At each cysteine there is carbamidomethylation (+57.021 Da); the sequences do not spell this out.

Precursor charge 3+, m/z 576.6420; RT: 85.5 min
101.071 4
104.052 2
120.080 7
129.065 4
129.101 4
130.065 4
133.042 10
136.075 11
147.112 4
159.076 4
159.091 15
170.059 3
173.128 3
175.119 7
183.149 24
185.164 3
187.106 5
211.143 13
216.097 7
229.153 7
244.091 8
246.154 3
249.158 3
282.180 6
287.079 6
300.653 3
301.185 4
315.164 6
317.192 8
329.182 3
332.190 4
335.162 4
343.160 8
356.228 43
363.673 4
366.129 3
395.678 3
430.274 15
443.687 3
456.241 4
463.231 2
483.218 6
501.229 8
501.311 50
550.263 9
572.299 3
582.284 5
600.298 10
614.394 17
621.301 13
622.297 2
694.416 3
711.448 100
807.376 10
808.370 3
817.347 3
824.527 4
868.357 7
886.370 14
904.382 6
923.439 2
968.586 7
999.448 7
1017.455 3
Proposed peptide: TGGLGDVCGSLPIALAAR - 0.99
Elemental formula: C73H126N22O24S
Monoisotopic mass: 1726.9036 Da
Bonds covered: 15 of 17
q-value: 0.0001
Precursor neutral mass: 1726.904 Da
Residues whose order the peaks leave open: T1-G2, G5-D6
Interpreted peaks:
101.071 4 unassigned
104.052 2 unassigned
120.080 7 unassigned
129.065 4 unassigned
129.101 4 unassigned
130.065 4 unassigned
133.042 10 imm. C(cam)
136.075 11 unassigned
147.112 4 unassigned
159.076 4 b2
159.091 15 unassigned
170.059 3 unassigned
173.128 3 unassigned
175.119 7 y1
183.149 24 internal-LP-28
185.164 3 unassigned
187.106 5 unassigned
211.143 13 internal-LP
216.097 7 b3
229.153 7 unassigned
244.091 8 unassigned
246.154 3 y2
249.158 3 unassigned
282.180 6 internal-PIA
287.079 6 unassigned
300.653 3 unassigned
301.185 4 a4
315.164 6 unassigned
317.192 8 y3
329.182 3 b4
332.190 4 unassigned
335.162 4 unassigned
343.160 8 unassigned
356.228 43 y7^2
363.673 4 unassigned
366.129 3 unassigned
395.678 3 unassigned
430.274 15 y4
443.687 3 unassigned
456.241 4 unassigned
463.231 2 unassigned
483.218 6 b6-18
501.229 8 b6
501.311 50 y5
550.263 9 unassigned
572.299 3 a7
582.284 5 b7-18
600.298 10 b7
614.394 17 y6
621.301 13 unassigned
622.297 2 unassigned
694.416 3 y7-17
711.448 100 y7
807.376 10 unassigned
808.370 3 unassigned
817.347 3 b9
824.527 4 y8
868.357 7 unassigned
886.370 14 b10-18
904.382 6 b10
923.439 2 unassigned
968.586 7 y10
999.448 7 b11-18
1017.455 3 b11
Likely interfering peptide: GADVIYSDVWASMGQK (3+), giving b2 129.065, y1 147.112, b3 244.091, y3 332.190, b4 343.160, b5 456.241, y4 463.231, y5 550.263, y6 621.301, y7 807.376

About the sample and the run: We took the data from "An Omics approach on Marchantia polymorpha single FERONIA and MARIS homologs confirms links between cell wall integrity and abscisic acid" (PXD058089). Source organism: Marchantia polymorpha. The peptides result from digestion with trypsin. Instrument and fragmentation method: Q Exactive Plus, HCD.